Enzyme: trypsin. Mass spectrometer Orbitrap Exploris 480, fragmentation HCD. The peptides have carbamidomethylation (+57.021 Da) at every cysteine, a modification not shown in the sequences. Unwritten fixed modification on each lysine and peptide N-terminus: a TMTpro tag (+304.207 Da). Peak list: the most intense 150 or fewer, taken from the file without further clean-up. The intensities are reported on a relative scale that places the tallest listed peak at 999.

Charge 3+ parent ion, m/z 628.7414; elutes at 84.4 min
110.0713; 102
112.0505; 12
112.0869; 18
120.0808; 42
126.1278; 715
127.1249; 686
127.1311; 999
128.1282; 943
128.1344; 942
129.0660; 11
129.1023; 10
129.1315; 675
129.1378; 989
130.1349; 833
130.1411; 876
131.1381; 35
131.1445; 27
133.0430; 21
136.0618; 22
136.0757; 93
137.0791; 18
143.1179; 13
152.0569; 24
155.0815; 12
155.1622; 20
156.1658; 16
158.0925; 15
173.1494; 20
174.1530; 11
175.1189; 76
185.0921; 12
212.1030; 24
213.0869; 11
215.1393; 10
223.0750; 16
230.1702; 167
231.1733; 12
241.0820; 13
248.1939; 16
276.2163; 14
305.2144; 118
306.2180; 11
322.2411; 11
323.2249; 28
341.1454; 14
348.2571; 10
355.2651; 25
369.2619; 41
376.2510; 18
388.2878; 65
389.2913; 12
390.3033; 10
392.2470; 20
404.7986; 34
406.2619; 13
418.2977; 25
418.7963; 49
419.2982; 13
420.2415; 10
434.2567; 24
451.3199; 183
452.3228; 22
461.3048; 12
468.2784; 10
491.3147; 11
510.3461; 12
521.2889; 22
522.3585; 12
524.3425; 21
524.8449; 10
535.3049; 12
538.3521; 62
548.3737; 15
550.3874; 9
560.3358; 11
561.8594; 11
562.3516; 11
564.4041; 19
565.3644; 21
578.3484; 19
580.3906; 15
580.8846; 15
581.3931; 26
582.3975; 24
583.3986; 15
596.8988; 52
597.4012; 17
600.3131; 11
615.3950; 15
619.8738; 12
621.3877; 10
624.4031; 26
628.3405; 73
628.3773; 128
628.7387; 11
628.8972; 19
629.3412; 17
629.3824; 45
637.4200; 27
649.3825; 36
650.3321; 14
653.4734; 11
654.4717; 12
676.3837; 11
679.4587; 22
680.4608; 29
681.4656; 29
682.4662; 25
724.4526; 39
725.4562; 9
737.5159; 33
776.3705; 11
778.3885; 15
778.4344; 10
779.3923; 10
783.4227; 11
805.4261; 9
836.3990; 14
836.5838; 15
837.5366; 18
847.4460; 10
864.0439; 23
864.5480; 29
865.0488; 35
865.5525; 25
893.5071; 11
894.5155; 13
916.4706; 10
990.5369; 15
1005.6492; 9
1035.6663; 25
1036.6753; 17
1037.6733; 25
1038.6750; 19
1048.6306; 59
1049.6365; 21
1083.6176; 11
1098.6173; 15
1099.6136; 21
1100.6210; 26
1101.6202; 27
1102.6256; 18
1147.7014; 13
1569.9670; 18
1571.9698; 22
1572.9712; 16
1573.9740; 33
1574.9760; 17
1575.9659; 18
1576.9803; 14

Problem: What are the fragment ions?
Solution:
451.3199,y1
538.3521,y2
637.4200,y3
724.4526,y4
837.5366,y5
1048.6306,y7
1147.7014,y8
737.5159,b1
369.2619,b1^2+
836.5838,b2
418.7963,b2^2+
524.3425,b4^2+
580.8846,b5^2+
624.4031,b6^2+
615.3950,b6-18^2+
628.7387,parent^3+
305.2144,whole tag
126.1278,reporter
127.1249,reporter
127.1311,reporter
128.1282,reporter
128.1344,reporter
129.1315,reporter
129.1378,reporter
130.1349,reporter
130.1411,reporter
131.1381,reporter
131.1445,reporter
306.2180,whole tag isotope
419.2982,b2^2+ isotope
452.3228,y1 isotope
524.8449,b4^2+ isotope
725.4562,y4 isotope
1049.6365,y7 isotope

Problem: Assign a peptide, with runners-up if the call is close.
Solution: {"KVPNLSVSK": "high"}

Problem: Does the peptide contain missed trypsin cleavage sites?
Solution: 1 in total, after K1.

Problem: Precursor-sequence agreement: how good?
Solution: Theoretical m/z = 628.7415, thus error = -0.1 ppm.

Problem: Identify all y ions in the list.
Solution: y1, y2, y3, y4, y5, y7 and y8.